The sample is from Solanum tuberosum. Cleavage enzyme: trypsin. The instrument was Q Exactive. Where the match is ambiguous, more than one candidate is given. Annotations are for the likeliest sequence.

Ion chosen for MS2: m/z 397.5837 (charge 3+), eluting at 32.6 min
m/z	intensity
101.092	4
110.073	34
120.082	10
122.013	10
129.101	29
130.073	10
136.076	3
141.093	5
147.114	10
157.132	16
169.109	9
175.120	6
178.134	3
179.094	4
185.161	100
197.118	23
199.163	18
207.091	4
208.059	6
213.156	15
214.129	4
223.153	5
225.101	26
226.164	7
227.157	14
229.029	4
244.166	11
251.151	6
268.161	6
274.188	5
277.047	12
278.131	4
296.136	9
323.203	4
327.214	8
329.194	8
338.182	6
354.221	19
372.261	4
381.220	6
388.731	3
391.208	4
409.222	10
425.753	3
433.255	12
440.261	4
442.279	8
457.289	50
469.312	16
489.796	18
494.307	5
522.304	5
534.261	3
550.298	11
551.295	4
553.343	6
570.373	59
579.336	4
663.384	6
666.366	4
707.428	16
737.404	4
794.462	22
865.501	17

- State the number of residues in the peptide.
  11 residues.

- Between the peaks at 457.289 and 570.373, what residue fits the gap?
  gap=113.084; residue=leucine or isoleucine (L/I); residue mass=113.084

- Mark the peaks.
  y1 +K = 147.114, y2 +P = 244.166, y4 +GR = 457.289, y5 +L = 570.373, y6 +H = 707.428, y6++ = 354.221, y7 +S = 794.462, y8 +A = 865.501, y8++ = 433.255, y9++ +L = 489.796, b2 +VI = 213.156, y1-H2O = 129.101, y4-NH3 = 440.261, y5-NH3 = 553.343, y7-H2O++ = 388.731, internal-ASH = 296.136, internal-LGR = 327.214, internal-SHL = 338.182, internal-LASH = 409.222, imm H = 110.073

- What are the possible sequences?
  VILASHLGRPK
Probability: 0.99

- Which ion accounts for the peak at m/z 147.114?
  The peak at m/z 147.114 is the ion y1, which here means the last residue (K), charge 1+.